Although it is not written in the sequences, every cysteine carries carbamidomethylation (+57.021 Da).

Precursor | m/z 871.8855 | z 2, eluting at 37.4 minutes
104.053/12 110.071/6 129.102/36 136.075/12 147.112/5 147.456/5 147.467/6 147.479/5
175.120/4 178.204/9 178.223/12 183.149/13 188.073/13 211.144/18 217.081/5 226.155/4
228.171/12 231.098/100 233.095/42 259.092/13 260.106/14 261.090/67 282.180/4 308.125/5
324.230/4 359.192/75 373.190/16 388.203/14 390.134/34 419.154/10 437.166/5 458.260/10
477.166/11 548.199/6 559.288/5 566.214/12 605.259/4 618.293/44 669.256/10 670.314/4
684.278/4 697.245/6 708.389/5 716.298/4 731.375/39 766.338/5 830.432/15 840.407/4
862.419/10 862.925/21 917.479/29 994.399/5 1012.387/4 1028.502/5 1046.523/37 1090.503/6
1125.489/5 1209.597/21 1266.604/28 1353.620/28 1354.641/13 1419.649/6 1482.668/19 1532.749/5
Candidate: MEESGYESVLCVKPD
How sure: secure
Modifications: only the fixed ones
Chemical formula: C73H115N17O28S2
Monoisotopic mass: 1741.7539 Da
Error: +1.5 ppm
Explained intensity: 75%
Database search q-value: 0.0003
Precursor neutral mass: 1741.756 Da
Cleavage: one end was not made by the enzyme
Fragment annotation:
Imm-M: 104.053
Imm-Y: 136.075
int(ES): 217.081
int(KP): 226.155
int(VK): 228.171
y2: 231.098
a2: 233.095
int(EE): 259.092
int(CV): 260.106
b2: 261.090
int(SGY): 308.125
y3: 359.192
int(VLC): 373.190
int(CVK): 388.203
b3: 390.134
int(ESGY): 437.166
y4: 458.260
b4: 477.166
y5: 618.293
a6: 669.256
b6: 697.245
y6: 731.375
y7: 830.432
y8: 917.479
b9-H2O: 994.399
b9: 1012.387
y9-H2O: 1028.502
y9: 1046.523
b10: 1125.489
y10: 1209.597
y11: 1266.604
y12: 1353.620
y12 13C: 1354.641
y13: 1482.668

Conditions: The sample: run type: standard; material: synthetic tryptic peptide pool. Instrument used: Orbitrap Fusion ETD. Fragmentation used: HCD. The peptides are synthetic standards.